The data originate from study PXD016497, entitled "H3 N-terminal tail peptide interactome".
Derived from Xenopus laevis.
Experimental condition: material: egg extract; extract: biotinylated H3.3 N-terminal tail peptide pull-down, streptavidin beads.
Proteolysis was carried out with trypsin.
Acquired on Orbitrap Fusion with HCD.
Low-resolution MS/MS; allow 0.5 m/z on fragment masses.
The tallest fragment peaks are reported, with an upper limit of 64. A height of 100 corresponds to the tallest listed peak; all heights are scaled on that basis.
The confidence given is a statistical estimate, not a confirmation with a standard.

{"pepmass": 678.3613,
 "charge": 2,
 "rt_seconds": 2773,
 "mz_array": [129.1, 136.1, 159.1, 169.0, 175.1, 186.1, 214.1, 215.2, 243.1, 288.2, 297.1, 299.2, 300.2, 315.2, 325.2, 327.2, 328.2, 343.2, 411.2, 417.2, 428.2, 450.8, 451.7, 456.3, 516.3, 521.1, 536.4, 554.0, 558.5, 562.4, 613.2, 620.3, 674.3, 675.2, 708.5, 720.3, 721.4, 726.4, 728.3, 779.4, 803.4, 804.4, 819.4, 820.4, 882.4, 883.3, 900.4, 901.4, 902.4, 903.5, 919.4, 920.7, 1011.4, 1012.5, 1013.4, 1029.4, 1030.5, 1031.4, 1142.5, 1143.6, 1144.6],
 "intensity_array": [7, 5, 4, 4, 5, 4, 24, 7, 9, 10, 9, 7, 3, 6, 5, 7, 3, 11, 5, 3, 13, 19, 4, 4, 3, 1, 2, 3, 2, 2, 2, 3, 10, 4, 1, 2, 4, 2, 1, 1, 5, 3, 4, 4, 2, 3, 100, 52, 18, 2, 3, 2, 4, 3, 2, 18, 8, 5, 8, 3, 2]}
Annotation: 900.4 (y8) | 901.4 (y8 isotope) | 214.1 (b3) | 450.8 (y8++) | 1029.4 (y9) | 428.2 (a5) | 674.3 (y6) | 288.2 (y2) | 1030.5 (y9 isotope) | 1142.5 (y10) | 327.2 (b4) | 299.2 (a4) | 175.1 (y1) | 803.4 (y7) | 1011.4 (y9-H2O) | 456.3 (b5) | 675.2 (y6 isotope) | 186.1 (a3) | 721.4 (b8-H2O) | 417.2 (y3) | 1143.6 (y10 isotope) | 516.3 (y4) | 804.4 (y7 isotope) | 882.4 (y8-H2O)
First choice: GGVLEPEGTVEIR
Chance of being right: 99%
Runners-up: none close
Formula: C58H98N16O21; Precursor mass error: -0.9 ppm; Matched intensity: 68%; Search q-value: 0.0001; Protein match: acetyl-CoA carboxylase (LOC108715603, A0A1L8HZX3); Residues: 2194-2206; Taxon: Xenopus laevis; Residues the ladder does not order: G1-V3, G8-T9